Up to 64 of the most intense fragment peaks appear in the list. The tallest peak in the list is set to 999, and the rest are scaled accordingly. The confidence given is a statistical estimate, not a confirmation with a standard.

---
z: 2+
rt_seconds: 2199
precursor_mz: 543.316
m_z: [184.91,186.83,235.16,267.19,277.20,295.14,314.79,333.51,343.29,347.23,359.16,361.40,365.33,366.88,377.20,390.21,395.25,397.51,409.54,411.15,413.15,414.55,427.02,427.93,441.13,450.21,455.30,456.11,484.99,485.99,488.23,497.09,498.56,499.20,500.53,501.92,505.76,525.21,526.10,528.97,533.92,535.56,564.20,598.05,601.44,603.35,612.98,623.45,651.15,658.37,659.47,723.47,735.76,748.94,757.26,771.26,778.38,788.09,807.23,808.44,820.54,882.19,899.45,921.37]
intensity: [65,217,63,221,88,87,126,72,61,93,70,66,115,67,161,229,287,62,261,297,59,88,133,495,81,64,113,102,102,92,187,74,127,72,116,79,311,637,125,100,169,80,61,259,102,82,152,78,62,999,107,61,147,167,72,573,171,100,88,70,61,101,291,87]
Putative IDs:
#1 ADQIGIDLLK (confidence 99%)
Chemical formula: C48H84N12O16; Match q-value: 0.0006; Organism: Trichococcus patagoniensis; Neutral mass: 1084.617 Da; Residues whose order the peaks leave open: A1-D2, D7-K10
Peak identities:
658.37	y6
771.26	y7
427.93	b4
899.45	y8
598.05	b6
186.83	b2
488.23	y4
314.79	b3
659.47	y6 iso1
484.99	b5
921.37	b9-H2O
450.21	y8++

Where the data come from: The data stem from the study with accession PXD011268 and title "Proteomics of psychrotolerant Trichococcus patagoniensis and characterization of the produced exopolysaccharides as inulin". Sample organism: Trichococcus patagoniensis. Sample details: strain: DSM 18806T; material: cells; treatment: growth at 30 °C; extract: French press lysate, in-gel tryptic digest; fraction: gel slice c. Proteins were subjected to digestion with trypsin. Recorded with CID fragmentation (instrument: LTQ Orbitrap). Fragment m/z values are accurate only to about 0.5.